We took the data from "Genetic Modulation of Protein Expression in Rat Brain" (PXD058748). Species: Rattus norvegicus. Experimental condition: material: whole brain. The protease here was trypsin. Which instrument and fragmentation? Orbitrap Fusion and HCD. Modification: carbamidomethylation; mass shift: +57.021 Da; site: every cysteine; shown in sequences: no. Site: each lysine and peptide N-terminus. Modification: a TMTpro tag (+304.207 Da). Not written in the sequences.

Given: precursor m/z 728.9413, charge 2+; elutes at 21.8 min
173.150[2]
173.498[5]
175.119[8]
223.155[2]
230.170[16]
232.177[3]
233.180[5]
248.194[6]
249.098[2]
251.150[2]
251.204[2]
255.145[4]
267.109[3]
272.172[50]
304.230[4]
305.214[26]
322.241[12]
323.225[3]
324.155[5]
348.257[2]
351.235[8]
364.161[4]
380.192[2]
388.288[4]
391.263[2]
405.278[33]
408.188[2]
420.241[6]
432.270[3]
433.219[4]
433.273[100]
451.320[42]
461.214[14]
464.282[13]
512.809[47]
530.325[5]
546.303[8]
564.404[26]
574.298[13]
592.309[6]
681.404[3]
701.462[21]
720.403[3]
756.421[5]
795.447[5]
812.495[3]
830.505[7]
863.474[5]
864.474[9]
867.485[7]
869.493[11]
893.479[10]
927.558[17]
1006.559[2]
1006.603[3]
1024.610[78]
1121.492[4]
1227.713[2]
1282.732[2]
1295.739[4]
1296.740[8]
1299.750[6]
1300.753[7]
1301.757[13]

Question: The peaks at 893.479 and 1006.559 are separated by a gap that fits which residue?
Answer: The gap is 113.080, which matches leucine or isoleucine (L/I), residue mass 113.084.

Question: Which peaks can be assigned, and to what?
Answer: 451.320 y1, 564.404 y2, 701.462 y3, 830.505 y4, 927.558 y5, 464.282 y5^2, 1024.610 y6, 512.809 y6^2, 433.273 b1, 530.325 b2, 756.421 b4, 893.479 b5, 1006.559 b6, 812.495 y4-18, 1006.603 y6-18, 405.278 a1, 223.155 int. HL-28, 249.098 int. EH-18, 251.150 int. HL, 267.109 int. EH, 324.155 int. PPE, 364.161 int. PEH, 380.192 int. EHL, 461.214 int. PPEH, 574.298 int. PPEHL, 305.214 tag ion

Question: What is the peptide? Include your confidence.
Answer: QPPEHLK [fairly confident]

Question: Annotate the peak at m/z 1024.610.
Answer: m/z 1024.610 is identified as y6, representing the last 6 residues (PPEHLK), charge 1+.

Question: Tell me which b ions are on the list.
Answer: b1, b2, b4, b5 and b6.

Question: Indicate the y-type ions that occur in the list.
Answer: y1, y2, y3, y4, y5 and y6.

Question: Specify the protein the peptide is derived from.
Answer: NADH dehydrogenase [ubiquinone] iron-sulfur protein 3, mitochondrial (Ndufs3, D3ZG43), residues 328 to 334.